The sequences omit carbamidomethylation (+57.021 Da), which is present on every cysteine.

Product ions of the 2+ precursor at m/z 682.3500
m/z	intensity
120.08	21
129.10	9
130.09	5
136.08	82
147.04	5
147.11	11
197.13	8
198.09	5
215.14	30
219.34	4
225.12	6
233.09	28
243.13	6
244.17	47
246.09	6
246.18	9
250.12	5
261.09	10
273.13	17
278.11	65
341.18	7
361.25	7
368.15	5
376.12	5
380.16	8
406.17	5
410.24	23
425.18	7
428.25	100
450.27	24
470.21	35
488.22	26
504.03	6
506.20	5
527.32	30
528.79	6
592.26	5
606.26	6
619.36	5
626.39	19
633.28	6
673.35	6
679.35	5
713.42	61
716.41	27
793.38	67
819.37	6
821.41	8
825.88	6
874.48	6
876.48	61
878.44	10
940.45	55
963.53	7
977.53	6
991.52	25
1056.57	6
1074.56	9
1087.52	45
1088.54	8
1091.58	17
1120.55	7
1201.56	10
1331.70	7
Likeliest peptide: (fo)-IMNTYSVVPSPK
Est. probability: 0.85
Calculated mass: 1362.6853 Da
Peak assignments:
120.08	21	n/a
129.10	9	y1-H2O
130.09	5	y1-NH3
136.08	82	Y immonium
147.04	5	n/a
147.11	11	y1
197.13	8	internal VP
198.09	5	n/a
215.14	30	n/a
219.34	4	n/a
225.12	6	n/a
233.09	28	n/a
243.13	6	n/a
244.17	47	y2
246.09	6	internal MN
246.18	9	n/a
250.12	5	n/a
261.09	10	n/a
273.13	17	b2
278.11	65	n/a
341.18	7	n/a
361.25	7	n/a
368.15	5	n/a
376.12	5	n/a
380.16	8	n/a
406.17	5	n/a
410.24	23	y4-H2O
425.18	7	n/a
428.25	100	y4
450.27	24	n/a
470.21	35	b4-H2O
488.22	26	b4
504.03	6	n/a
506.20	5	n/a
527.32	30	y5
528.79	6	n/a
592.26	5	n/a
606.26	6	n/a
619.36	5	n/a
626.39	19	y6
633.28	6	b5-H2O
673.35	6	precursor-H2O²⁺
679.35	5	n/a
713.42	61	y7
716.41	27	n/a
793.38	67	n/a
819.37	6	b7-H2O
821.41	8	n/a
825.88	6	n/a
874.48	6	n/a
876.48	61	y8
878.44	10	n/a
940.45	55	n/a
963.53	7	n/a
977.53	6	y9
991.52	25	n/a
1056.57	6	n/a
1074.56	9	y10-NH3
1087.52	45	n/a
1088.54	8	n/a
1091.58	17	y10
1120.55	7	b10
1201.56	10	n/a
1331.70	7	n/a

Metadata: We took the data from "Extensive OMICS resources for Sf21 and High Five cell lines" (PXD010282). The study covers Spodoptera frugiperda and Trichoplusia ni. Experimental condition: strain: High Five; material: cells; extract: tryptic peptides, high pH reversed-phase prefractionated; method: MaxQuant Andromeda peak list, HCD FTMS. The protease used was trypsin. These are deconvoluted peaks, so an ion of higher charge, the precursor included, can appear at its 1+ m/z.